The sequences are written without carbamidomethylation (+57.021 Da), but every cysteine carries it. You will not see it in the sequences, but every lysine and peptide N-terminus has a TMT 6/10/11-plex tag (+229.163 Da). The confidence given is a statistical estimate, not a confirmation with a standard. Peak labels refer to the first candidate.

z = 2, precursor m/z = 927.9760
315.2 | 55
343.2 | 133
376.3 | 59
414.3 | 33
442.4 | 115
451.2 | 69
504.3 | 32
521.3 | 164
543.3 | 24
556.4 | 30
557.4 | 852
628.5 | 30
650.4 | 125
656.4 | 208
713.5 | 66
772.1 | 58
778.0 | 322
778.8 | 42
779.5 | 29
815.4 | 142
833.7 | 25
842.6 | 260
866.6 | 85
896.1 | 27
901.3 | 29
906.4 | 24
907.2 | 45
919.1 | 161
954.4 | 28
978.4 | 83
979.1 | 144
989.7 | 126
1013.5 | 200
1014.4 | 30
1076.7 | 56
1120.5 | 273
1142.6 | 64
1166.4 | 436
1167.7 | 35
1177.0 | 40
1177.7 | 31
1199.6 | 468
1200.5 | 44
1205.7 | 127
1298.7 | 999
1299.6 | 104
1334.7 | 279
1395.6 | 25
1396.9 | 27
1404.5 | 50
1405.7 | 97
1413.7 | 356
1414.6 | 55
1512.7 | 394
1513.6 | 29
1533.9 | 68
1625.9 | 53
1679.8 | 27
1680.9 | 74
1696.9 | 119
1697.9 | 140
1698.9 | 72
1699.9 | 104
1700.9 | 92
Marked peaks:
m/z 315.2: a1
m/z 343.2: b1
m/z 414.3: a2
m/z 442.4: b2
m/z 504.3: y4-NH3
m/z 521.3: y4
m/z 557.4: b3
m/z 628.5: a4
m/z 650.4: y5
m/z 656.4: b4
m/z 713.5: b5
m/z 779.5: y6
m/z 842.6: b6
m/z 866.6: y7
m/z 919.1: prec-H2O^2
m/z 989.7: b7
m/z 1013.5: y8
m/z 1014.4: y8+i
m/z 1076.7: b8
m/z 1142.6: y9
m/z 1177.7: a9
m/z 1199.6: y10
m/z 1200.5: y10+i
m/z 1205.7: b9
m/z 1298.7: y11
m/z 1299.6: y11+i
m/z 1334.7: b10
m/z 1395.6: y12-H2O
m/z 1405.7: b11
m/z 1413.7: y12
m/z 1414.6: y12+i
m/z 1512.7: y13
m/z 1513.6: y13+i
m/z 1533.9: b12
m/z 1680.9: b13
Assignment: LVDVGEFSEEAQFR [very high, 99%]
Modifications: only the fixed ones
Chemical formula: C80[13C]4H128N19[15N]O27
Mass error: +0.7 ppm
Matched intensity: 70%
Backbone bonds with an ion: 13 of 13
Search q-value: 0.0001
From protein: DNA polymerase epsilon catalytic subunit A (POLE, Q07864)
Species: Homo sapiens
Order not shown by the fragments: none

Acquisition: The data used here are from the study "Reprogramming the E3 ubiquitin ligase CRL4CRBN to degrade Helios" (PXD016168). The sample derives from Homo sapiens. Sample conditions: run type: fraction series; strain: Jurkat; material: cells; health: T-cell acute lymphoblastic leukemia cell line; time: 4 hours; tmt channels: vehicle (DMSO) x3, ALV1 1 µM, ALV2 1 µM; fraction: 17. The proteins had been digested by trypsin. Acquisition details: instrument Orbitrap Fusion Lumos, fragmentation CID. Low-resolution MS/MS; allow 0.5 m/z on fragment masses.